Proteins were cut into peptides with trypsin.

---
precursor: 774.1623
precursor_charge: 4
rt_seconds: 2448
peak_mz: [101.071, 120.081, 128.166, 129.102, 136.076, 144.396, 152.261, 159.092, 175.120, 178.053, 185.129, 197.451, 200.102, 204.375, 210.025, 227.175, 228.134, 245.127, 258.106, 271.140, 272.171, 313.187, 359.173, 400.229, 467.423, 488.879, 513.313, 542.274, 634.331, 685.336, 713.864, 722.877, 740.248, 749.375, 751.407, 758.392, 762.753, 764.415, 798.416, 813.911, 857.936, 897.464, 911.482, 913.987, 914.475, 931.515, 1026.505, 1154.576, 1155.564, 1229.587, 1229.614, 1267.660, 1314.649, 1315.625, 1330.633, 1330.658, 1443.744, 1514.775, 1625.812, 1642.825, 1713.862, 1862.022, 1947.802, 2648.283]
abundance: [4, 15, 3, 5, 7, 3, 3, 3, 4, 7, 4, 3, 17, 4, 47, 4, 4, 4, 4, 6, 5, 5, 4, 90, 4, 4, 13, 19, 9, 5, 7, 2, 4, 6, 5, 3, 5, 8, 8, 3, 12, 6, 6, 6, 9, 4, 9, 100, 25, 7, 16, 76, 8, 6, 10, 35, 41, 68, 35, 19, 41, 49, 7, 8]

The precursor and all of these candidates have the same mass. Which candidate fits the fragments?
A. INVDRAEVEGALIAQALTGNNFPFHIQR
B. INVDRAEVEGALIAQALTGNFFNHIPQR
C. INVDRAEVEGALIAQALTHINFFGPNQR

B: INVDRAEVEGALIAQALTGNFFNHIPQR. b and y ion matches: 16 for A, 19 for B and 16 for C.

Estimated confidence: confident
What each peak is:
101.071 → imm Q
120.081 → imm F
175.120 → y1
185.129 → internal AL
200.102 → internal AQ
227.175 → internal LI
228.134 → b2
258.106 → internal EGA
271.140 → internal AQA
313.187 → internal IAQ
400.229 → y3
513.313 → y4
542.274 → b10++
634.331 → b12++
713.864 → y12-NH3++
749.375 → y13-NH3++
764.415 → y6
798.416 → b7
911.482 → y7
913.987 → y16++
1026.505 → b9
1154.576 → b11
1155.564 → y9-NH3
1229.614 → y10
1267.660 → b12
1330.658 → y11
1443.744 → y12
1514.775 → y13
1625.812 → y14-NH3
1642.825 → y14
1713.862 → y15